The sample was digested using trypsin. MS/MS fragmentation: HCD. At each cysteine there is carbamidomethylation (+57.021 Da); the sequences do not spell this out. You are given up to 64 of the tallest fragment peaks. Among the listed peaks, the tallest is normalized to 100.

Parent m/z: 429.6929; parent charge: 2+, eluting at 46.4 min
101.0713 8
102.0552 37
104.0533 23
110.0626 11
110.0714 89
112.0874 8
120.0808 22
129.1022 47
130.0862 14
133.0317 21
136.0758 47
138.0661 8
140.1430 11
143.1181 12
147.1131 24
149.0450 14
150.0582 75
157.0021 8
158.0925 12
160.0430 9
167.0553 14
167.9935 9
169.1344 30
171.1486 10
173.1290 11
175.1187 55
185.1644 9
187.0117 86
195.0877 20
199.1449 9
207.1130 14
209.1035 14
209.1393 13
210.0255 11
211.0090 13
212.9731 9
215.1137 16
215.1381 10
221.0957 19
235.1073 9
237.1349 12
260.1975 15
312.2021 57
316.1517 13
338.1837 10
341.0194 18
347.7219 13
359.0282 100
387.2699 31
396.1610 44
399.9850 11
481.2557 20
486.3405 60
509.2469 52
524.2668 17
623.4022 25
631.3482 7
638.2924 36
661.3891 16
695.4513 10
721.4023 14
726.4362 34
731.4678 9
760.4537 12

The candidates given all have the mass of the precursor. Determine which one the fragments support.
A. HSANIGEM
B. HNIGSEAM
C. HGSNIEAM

HGSNIEAM, listed as C. Matching the b and y ions to the spectrum gives 1 for A, 4 for B and 6 for C.

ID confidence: confident
Marked peaks:
mz,ion
102.0552,imm. E
104.0533,imm. M
110.0714,imm. H
150.0582,y(1)+
195.0877,b(2)+
221.0957,y(2)+
396.1610,b(4)+
481.2557,a(5)+
509.2469,b(5)+
638.2924,b(6)+